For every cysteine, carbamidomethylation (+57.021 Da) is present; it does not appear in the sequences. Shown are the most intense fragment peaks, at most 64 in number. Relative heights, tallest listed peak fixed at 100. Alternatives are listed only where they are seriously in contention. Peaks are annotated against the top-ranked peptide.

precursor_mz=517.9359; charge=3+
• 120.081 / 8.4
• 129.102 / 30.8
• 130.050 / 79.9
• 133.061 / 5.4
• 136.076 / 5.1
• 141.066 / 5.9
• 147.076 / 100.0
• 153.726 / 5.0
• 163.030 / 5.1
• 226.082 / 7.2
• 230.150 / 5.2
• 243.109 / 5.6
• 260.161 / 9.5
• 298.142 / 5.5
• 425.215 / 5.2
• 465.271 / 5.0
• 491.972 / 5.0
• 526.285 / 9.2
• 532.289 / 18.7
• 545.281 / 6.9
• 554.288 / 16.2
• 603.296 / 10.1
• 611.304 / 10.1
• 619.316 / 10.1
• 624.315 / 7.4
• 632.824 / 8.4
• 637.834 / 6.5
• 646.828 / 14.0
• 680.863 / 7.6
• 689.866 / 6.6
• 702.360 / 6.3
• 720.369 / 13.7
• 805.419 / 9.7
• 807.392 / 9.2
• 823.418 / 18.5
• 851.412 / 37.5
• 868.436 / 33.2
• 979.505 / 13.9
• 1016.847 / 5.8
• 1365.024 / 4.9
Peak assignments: 120.081 imm. F | 130.050 y1-17 | 147.076 y1 | 243.109 QN internal | 260.161 y2 | 532.289 b4 | 545.281 b9-18^2+ | 554.288 b9^2+ | 611.304 b10^2+ | 619.316 b5 | 646.828 b11^2+ | 702.360 b6-18 | 720.369 b6 | 823.418 a7 | 851.412 b7 | 979.505 b8
Best candidate: DRFLSTMKQNALQ (secure)
Chemical formula: C66H110N20O21S | Precursor mass error: -1.1 ppm | Cleavages seen: 9 of 12 | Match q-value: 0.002 | Peptide ends: one end was not made by the enzyme

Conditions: Digestion protease: Asp-N. Instrument: Orbitrap Exploris 480 (fragmentation by HCD).